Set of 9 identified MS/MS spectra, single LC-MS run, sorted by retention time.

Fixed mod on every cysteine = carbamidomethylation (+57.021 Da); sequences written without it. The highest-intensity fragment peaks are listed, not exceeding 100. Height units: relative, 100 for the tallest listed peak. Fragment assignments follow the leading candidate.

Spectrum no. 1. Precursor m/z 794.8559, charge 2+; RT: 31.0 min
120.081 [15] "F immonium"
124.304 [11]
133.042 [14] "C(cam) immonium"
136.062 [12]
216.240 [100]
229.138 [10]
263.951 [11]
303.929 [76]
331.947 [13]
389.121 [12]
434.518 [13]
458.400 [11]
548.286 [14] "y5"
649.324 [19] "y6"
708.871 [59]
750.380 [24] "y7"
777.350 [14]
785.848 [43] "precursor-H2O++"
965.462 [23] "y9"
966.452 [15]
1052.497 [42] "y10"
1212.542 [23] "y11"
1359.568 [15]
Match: QTFCSSQTTSNTAR (90%)

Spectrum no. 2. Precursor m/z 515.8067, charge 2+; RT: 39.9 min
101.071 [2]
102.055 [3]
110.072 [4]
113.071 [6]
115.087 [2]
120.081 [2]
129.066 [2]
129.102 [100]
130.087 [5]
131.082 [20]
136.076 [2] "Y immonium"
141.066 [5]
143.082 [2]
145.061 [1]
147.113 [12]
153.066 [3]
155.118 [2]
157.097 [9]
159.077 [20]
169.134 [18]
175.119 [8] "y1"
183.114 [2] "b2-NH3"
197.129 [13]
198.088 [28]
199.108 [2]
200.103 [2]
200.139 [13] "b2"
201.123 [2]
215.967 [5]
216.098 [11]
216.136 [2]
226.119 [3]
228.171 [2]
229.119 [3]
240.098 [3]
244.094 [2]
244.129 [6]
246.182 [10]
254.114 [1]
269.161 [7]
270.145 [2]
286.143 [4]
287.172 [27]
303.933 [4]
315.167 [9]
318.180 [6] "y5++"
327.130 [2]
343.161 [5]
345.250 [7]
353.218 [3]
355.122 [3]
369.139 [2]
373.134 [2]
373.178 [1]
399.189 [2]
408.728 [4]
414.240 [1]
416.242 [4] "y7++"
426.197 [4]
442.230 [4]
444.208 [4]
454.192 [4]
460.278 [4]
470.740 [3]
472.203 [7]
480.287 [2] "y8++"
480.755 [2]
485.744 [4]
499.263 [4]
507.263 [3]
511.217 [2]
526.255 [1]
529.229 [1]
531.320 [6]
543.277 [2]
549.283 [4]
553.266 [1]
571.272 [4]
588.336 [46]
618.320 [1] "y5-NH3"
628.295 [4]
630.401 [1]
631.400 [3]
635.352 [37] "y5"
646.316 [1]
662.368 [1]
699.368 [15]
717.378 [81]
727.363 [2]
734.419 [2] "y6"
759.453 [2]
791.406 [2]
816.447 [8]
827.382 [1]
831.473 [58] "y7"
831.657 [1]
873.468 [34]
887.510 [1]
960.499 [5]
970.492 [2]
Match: AKPVPSYIR (99%)
Looks chimeric with: ASGVEGADVVK, charge 2, m/z 516.27; its peaks: 147.113 y1, 159.077 b2, 216.098 b3, 246.182 y2, 315.167 b4, 345.250 y3, 444.208 b5, 460.278 y4, 588.336 y6, 717.378 y7, 816.447 y8, 873.468 y9, 960.499 y10

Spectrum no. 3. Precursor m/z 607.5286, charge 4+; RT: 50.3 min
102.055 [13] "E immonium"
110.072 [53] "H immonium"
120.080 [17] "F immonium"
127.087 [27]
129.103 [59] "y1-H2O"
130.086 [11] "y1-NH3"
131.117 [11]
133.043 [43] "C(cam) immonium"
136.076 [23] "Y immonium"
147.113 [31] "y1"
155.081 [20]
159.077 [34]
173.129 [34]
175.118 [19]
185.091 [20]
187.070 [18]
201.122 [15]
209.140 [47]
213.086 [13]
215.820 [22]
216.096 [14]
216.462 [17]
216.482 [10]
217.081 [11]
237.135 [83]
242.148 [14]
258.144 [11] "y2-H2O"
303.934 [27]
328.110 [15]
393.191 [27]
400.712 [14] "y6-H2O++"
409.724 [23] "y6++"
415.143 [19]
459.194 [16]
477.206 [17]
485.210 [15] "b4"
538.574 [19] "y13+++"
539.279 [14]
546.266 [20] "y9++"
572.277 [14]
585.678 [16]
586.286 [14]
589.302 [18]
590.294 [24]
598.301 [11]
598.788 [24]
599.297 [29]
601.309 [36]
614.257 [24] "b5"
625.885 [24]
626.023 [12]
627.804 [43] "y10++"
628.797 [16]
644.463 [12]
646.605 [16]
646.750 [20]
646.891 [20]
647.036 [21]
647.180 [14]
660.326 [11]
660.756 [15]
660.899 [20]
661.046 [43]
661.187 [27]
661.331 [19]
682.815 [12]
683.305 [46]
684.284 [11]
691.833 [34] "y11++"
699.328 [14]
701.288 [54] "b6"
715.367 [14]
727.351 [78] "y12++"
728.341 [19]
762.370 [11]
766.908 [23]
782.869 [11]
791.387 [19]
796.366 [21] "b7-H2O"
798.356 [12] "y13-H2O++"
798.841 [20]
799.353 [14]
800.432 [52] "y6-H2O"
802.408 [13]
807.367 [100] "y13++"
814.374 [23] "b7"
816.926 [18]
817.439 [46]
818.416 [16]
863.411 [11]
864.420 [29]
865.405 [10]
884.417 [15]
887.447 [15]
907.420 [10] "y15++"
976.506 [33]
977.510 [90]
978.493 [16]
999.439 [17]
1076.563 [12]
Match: HAEFESLCAQYSADKREEEK (99%)

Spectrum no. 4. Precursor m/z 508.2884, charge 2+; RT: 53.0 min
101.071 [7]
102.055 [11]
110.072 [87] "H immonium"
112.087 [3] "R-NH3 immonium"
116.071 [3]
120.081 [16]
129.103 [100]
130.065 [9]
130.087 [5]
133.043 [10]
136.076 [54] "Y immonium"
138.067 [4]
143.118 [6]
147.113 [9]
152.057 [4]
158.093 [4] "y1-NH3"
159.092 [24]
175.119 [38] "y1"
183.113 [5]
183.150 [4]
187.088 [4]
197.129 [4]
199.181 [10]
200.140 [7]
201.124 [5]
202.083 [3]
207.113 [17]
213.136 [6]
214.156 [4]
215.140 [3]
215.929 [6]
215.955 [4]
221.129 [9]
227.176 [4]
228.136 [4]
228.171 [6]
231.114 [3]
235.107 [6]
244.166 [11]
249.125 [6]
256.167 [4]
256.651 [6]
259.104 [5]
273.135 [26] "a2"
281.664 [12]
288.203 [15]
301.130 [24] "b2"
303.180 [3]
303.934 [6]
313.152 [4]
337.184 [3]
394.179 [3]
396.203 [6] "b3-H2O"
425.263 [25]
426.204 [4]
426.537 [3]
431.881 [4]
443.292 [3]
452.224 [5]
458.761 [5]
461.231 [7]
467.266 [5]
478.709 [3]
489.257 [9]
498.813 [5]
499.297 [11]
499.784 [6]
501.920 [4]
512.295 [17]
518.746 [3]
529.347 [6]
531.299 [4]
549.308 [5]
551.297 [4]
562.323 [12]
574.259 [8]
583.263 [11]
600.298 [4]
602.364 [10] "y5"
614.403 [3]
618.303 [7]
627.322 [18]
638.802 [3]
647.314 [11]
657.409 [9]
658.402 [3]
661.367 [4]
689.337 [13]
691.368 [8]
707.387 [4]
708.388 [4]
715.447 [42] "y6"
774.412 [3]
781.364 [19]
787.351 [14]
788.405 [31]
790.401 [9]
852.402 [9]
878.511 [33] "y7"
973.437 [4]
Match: HYLNLVTR (98%)

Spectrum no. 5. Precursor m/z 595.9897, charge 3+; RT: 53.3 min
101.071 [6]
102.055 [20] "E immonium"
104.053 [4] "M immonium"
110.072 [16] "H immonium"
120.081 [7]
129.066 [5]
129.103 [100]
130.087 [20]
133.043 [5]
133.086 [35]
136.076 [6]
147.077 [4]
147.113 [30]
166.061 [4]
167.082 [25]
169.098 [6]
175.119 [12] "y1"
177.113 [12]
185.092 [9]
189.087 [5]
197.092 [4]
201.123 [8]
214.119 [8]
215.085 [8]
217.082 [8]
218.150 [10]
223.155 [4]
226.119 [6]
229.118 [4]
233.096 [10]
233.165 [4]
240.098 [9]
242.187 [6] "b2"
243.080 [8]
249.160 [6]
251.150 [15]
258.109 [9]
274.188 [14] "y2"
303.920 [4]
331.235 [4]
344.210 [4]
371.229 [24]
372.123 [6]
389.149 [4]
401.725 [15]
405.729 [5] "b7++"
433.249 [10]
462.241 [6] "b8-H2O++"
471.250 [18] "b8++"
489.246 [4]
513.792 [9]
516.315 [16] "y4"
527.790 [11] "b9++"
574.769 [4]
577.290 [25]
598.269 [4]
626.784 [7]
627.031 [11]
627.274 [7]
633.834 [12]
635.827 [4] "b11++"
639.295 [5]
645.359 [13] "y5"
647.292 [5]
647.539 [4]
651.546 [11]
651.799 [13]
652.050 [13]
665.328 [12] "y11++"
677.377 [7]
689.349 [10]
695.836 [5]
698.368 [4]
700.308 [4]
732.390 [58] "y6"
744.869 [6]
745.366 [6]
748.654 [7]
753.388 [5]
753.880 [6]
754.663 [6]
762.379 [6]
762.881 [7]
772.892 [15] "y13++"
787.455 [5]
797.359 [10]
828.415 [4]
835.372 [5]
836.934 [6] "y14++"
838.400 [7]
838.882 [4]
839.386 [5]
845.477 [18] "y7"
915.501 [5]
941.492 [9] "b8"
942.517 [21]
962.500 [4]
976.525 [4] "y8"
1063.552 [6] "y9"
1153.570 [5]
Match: LKSKHESMISELEVR (99%)

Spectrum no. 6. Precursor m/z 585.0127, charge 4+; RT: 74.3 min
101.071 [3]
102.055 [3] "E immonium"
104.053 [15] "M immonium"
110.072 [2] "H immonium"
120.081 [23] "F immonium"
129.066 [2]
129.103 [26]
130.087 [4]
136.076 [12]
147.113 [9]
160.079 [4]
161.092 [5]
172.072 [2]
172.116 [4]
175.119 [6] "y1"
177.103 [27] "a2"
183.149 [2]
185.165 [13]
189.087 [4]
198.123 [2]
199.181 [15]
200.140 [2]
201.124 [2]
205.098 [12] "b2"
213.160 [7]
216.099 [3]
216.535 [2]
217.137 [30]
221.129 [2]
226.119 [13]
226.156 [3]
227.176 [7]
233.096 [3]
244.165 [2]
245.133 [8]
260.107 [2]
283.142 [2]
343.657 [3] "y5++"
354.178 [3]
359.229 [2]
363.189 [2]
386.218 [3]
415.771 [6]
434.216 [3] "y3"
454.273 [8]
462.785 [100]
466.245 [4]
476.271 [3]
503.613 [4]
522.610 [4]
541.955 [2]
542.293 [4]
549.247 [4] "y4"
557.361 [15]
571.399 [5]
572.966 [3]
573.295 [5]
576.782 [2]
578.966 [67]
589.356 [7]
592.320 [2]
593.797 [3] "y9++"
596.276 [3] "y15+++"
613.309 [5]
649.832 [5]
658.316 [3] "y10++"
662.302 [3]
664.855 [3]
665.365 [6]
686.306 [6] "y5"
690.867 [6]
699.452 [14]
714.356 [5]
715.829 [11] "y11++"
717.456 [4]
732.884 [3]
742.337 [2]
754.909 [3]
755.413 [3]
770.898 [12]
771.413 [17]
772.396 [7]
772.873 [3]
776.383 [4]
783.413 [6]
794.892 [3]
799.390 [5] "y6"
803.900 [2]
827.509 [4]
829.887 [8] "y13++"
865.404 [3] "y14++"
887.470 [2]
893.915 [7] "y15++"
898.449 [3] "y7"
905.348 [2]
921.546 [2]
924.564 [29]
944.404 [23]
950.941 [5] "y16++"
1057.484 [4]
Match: GFMTNGADIDECKVIHDVCR (90%)
Looks chimeric with: EDKYEEEIKILTDK, charge 3, m/z 584.97; its peaks: 147.113 y1, 363.189 y3, 476.271 y4, 589.356 y5, 717.456 y6

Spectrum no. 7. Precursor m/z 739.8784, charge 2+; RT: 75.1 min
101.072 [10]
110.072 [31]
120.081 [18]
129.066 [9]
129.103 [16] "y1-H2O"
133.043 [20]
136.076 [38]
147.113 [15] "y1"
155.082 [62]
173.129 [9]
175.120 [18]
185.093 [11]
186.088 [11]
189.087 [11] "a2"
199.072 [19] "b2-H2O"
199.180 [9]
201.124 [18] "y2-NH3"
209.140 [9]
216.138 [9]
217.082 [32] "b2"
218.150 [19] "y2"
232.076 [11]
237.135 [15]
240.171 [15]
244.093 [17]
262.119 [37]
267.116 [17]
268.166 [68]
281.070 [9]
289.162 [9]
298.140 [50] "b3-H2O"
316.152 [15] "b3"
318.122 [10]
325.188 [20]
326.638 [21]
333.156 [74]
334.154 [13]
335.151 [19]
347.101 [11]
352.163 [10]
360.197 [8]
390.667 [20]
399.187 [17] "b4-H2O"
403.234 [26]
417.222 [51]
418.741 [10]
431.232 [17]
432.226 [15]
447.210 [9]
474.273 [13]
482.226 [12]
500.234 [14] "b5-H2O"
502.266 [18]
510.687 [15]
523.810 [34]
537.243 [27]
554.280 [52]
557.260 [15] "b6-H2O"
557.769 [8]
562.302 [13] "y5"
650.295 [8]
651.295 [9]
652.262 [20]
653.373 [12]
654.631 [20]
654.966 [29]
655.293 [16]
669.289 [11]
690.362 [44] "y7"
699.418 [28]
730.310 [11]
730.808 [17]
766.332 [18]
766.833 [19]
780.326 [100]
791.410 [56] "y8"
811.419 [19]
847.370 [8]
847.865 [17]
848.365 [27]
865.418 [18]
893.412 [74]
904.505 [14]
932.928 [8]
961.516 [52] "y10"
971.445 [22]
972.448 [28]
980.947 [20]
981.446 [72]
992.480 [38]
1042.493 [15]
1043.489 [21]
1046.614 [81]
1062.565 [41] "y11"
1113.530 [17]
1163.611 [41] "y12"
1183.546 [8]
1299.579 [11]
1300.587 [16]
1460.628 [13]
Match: DTVTTGLTGAMNVAK (99%)

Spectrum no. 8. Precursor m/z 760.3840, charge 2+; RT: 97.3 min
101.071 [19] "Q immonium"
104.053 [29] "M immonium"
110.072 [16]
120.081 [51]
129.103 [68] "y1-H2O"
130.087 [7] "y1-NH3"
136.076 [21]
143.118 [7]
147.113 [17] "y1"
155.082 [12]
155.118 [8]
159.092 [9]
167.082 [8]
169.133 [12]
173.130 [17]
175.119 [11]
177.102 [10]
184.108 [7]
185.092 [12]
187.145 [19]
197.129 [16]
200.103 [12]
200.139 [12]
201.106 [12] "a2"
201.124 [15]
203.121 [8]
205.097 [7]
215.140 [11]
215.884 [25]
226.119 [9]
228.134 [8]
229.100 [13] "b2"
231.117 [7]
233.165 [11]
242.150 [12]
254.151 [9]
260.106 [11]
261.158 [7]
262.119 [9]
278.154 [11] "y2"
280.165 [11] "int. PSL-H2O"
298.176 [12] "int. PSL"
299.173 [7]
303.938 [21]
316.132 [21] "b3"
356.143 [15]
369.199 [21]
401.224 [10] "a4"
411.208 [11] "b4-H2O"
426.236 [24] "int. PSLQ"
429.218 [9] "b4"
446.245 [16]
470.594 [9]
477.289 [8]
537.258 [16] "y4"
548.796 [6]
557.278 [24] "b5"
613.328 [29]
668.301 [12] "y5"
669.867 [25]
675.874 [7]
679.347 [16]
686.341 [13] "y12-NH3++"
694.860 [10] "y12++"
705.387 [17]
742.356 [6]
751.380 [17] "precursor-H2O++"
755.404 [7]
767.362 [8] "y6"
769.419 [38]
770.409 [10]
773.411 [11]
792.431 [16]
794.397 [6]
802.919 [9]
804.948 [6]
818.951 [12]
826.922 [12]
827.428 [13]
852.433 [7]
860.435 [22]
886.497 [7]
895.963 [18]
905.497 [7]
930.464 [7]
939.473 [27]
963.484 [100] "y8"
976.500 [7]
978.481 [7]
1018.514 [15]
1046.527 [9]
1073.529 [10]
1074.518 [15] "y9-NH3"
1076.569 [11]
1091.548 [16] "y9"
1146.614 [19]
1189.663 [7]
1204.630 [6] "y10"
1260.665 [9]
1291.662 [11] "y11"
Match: MPSLQPVVMCVMK (90%)

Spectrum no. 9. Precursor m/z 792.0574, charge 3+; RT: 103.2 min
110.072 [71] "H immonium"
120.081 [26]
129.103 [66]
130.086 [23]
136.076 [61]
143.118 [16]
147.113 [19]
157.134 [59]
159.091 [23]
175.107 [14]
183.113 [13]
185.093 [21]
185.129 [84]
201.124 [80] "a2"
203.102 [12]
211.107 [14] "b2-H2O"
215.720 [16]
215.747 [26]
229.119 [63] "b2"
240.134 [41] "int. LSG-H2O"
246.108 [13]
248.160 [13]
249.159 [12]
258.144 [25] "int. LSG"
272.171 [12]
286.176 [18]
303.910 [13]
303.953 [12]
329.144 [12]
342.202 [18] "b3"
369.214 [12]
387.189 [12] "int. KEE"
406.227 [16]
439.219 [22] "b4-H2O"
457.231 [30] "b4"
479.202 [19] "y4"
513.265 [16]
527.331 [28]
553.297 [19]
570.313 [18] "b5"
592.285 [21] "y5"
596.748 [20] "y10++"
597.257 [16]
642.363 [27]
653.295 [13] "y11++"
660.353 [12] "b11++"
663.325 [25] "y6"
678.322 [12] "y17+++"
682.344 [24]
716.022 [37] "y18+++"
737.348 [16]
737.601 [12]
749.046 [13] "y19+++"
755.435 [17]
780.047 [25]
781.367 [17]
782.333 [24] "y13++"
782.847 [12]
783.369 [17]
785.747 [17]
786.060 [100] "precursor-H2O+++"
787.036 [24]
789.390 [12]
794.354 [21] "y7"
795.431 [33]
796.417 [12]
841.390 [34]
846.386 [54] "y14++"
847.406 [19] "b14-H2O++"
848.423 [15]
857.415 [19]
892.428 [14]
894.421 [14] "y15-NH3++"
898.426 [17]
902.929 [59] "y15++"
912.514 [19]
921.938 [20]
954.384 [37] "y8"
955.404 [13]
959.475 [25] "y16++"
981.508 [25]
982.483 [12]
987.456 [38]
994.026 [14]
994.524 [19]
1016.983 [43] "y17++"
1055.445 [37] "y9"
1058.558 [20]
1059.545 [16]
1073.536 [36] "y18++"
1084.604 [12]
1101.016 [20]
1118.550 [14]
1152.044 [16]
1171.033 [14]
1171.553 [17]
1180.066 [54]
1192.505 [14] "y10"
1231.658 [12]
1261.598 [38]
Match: EVLDILKEELHTCMALSGCR (99%)
Looks chimeric with: IATTSGLYGTNLMEHTEIDHWLEFSATK, charge 4, m/z 792.14; its peaks: 147.113 y1, 185.129 b2, 248.160 y2, 286.176 b3, 406.227 y4, 553.297 y5, 682.344 y6, 981.508 y8

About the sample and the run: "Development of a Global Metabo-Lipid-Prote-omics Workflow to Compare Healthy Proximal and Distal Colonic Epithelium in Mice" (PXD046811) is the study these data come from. The sample comes from Mus musculus. Experimental condition: genotype: wild type; health: healthy. Digestion was done with trypsin. Acquisition: HCD on Q Exactive HF-X.